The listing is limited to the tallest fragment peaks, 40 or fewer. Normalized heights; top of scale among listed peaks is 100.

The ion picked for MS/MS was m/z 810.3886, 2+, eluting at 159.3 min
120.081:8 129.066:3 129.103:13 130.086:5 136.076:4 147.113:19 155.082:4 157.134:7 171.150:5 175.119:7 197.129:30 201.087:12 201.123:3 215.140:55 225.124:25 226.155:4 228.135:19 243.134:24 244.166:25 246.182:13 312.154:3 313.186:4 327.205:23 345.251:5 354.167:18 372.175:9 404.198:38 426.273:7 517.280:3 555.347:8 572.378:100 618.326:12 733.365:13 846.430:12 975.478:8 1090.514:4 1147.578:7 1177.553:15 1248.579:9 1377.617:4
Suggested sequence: ELEASDELDTIC(+57.02)PK [very high]
Formula: C67H110N16O28S
Calculated mass: 1618.7396 Da
Mass error: +14.2 ppm
Backbone bonds with an ion: 12 of 13
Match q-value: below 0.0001
Organism: Felis catus
Measured neutral mass: 1618.763 Da
What each peak is:
147.113	y1
244.166	y2
404.198	y3
517.280	y4
618.326	y5
733.365	y6
846.430	y7
975.478	y8
1090.514	y9
1177.553	y10
1248.579	y11
1377.617	y12
243.134	b2
372.175	b3
129.103	y1-H2O
130.086	y1-NH3
226.155	y2-H2O
225.124	b2-H2O
354.167	b3-H2O
215.140	a2
201.087	int(EA)

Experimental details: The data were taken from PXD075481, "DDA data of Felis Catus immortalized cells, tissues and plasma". The material is from Felis catus. Resource study building a PeptideAtlas of the domestic cat proteome from immortalized feline cell lines, several tissues and serum using DDA proteomics. Tissues come from a single healthy cat, acquired as technical replicate runs; the aim is identification coverage, not comparison between groups. Peptides were generated by digestion with trypsin. Setup: Q Exactive HF, HCD.